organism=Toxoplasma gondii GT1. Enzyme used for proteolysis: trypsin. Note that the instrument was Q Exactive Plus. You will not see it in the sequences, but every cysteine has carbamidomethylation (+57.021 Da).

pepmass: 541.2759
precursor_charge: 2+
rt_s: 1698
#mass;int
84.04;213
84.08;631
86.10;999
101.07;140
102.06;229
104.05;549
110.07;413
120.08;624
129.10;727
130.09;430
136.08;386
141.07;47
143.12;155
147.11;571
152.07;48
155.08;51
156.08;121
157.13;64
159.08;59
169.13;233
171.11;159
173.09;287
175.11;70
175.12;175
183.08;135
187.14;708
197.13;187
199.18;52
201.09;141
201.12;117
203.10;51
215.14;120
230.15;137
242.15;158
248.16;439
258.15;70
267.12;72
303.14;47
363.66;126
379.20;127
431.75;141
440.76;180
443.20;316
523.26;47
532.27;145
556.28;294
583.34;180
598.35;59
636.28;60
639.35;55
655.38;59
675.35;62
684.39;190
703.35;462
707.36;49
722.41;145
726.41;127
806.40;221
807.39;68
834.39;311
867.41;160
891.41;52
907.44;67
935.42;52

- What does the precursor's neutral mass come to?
  Result 1080.537 Da; calc: (m/z − 1.00728) × 2.

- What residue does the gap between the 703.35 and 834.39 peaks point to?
  The interval measures 131.04 and matches methionine (M), residue mass 131.04.

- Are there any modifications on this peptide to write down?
  No.

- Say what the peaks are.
  84.08 = imm. K-NH3 | 86.10 = imm. L/I | 104.05 = imm. M | 120.08 = imm. F | 129.10 = y1-H2O | 130.09 = y1-NH3 | 147.11 = y1 | 230.15 = y2-H2O | 248.16 = y2 | 379.20 = y3 | 443.20 = b4 | 532.27 = precursor-H2O++ | 556.28 = b5 | 639.35 = y5 | 675.35 = a6 | 703.35 = b6 | 834.39 = b7 | 907.44 = y8-H2O

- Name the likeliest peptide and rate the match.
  {"RGNDLFMTK": 0.99}
Probable second peptide in the scan: VAALAGPSPVAK, charge 2, m/z 540.82; its peaks: 171.11 = b2 | 242.15 = b3 | 598.35 = y6 | 655.38 = y7 | 726.41 = y8